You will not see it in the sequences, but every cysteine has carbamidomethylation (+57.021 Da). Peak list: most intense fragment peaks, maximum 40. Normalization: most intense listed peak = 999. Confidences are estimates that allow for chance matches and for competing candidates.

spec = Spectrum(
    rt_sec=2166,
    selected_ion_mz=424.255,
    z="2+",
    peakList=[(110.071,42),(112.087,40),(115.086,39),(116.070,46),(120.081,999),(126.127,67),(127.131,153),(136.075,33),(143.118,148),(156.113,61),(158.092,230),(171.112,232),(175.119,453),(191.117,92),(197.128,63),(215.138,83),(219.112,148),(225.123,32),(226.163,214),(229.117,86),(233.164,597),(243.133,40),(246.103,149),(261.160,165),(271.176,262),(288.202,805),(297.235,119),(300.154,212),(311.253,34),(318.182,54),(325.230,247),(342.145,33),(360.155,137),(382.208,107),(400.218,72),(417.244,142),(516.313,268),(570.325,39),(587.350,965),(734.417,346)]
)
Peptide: LFAVELR, 0.99
Mods: none | Elemental formula: C40H66N10O10 | Matched intensity: 81% | Neutral mass: 846.495 Da
What each peak is: y1 +R = 175.119; y2 +L = 288.202; y3 +E = 417.244; y4 +V = 516.313; y5 +A = 587.350; y6 +F = 734.417; b2 +LF = 261.160; y1-NH3 = 158.092; y2-NH3 = 271.176; y3-NH3 = 400.218; y5-NH3 = 570.325; a2 = 233.164; internal-AV-CO = 143.118; internal-AV = 171.112; internal-FA-CO = 191.117; internal-EL-CO = 215.138; internal-FA = 219.112; internal-EL-H2O = 225.123; internal-VE = 229.117; internal-EL = 243.133; internal-AVE = 300.154; internal-FAV = 318.182; imm R-NH3 = 112.087; imm F = 120.081

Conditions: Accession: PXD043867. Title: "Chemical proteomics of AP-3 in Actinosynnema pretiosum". This sample is of Actinosynnema pretiosum origin. Recorded for this sample: strain: ATCC 31280; material: mycelium cell lysate; genotype: wild type; extract: photoaffinity probe pull-down, streptavidin enrichment; tmt mix: dead-YNE control probe (126) and QG-YNE AP-3 probe (127). Proteolysis: trypsin. The instrument in this experiment was Orbitrap Fusion Lumos; ions were fragmented by HCD.